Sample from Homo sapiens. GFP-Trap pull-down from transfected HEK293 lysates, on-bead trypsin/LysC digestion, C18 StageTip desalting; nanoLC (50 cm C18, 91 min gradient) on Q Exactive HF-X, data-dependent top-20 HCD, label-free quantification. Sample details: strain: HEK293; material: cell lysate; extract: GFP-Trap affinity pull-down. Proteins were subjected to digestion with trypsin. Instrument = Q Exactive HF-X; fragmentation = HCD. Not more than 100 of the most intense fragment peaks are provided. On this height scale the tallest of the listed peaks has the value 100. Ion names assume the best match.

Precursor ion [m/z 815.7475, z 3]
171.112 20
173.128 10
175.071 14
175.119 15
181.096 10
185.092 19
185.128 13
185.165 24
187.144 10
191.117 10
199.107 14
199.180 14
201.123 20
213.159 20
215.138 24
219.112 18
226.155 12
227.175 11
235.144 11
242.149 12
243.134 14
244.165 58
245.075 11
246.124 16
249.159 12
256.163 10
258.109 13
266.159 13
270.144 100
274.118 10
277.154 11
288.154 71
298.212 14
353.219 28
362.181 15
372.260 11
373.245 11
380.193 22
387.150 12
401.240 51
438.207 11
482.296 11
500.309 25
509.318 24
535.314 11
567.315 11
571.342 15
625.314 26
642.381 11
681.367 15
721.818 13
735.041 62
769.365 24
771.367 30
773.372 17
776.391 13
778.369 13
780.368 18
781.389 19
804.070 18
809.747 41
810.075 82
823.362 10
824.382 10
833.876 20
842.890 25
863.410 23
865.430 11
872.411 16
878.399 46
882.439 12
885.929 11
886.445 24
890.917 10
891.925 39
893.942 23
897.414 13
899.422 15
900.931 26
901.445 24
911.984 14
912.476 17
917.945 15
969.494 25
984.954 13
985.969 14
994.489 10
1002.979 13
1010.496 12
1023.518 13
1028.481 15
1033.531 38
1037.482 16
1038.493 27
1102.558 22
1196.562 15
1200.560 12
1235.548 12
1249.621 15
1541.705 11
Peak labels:
535.314	y5
911.984	y15^2
969.494	y16^2
1033.531	y17^2
735.041	y18^3
243.134	b2
380.193	b3
721.818	b11^2
778.369	b12^2
842.890	b13^2
899.422	b14^2
362.181	b3-H2O
769.365	b12-H2O^2
833.876	b13-H2O^2
890.917	b14-NH3^2
215.138	a2
809.747	parent-H2O^3
810.075	parent-NH3^3
270.144	int. SSI-H2O
288.154	int. SSI
Leading candidate: EIHQDWANREYIEIITSSIK - strong, 90%
Mods: none
Precursor mass error: -5.3 ppm
Bonds covered: 9 of 19
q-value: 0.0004
Species: Homo sapiens
Neutral mass: 2444.221 Da